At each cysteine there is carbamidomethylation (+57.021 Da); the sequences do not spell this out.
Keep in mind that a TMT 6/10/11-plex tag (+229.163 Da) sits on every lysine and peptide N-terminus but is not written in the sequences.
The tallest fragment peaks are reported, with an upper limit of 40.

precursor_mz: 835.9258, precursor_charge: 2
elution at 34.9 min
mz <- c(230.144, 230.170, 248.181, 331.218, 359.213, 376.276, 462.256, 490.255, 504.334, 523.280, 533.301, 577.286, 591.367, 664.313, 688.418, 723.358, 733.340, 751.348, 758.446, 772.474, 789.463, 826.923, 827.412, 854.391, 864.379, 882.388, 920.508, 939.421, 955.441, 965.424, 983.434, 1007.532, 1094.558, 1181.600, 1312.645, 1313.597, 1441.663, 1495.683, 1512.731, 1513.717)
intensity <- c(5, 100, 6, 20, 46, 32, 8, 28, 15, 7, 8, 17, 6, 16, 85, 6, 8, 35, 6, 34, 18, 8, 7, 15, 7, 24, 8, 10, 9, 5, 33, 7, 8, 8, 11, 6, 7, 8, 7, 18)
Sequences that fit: {"EMSSSMTPSQK": 0.99}
PTMs: only the fixed ones; Theoretical neutral mass: 1669.8421 Da; Precursor mass error: -3.0 ppm; Share of listed intensity explained: 83%; Protein's organism: Mus musculus; Precursor neutral mass: 1669.837 Da; Residues whose order the peaks leave open: none
Labelled peaks:
tag ion	230.170
y4	688.418
b1	359.213
b5	751.348
b7	983.434
y1	376.276
b2	490.255
b6	882.388
a1	331.218
y5	789.463
b3	577.286
b4	664.313
y2	504.334
a6	854.391
y10	1312.645
a7	955.441
b5-H2O	733.340
y6	920.508
a2	462.256
prec-H2O++	826.923
y8	1094.558
y9	1181.600
y7	1007.532
prec-NH3++	827.412
b6-H2O	864.379
y3	591.367
a5	723.358
b7-H2O	965.424

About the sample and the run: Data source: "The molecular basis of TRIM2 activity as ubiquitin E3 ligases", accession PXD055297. Organisms in this study: Homo sapiens and Mus musculus. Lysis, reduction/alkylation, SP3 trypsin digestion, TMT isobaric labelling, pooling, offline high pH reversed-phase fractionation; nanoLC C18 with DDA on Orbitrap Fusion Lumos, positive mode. Recorded for this sample: method: TMT isobaric labelling, high pH reversed-phase fractionation, nanoLC-MS/MS DDA; fraction: fraction 10. The proteins were cleaved with trypsin. Fragmentation: HCD.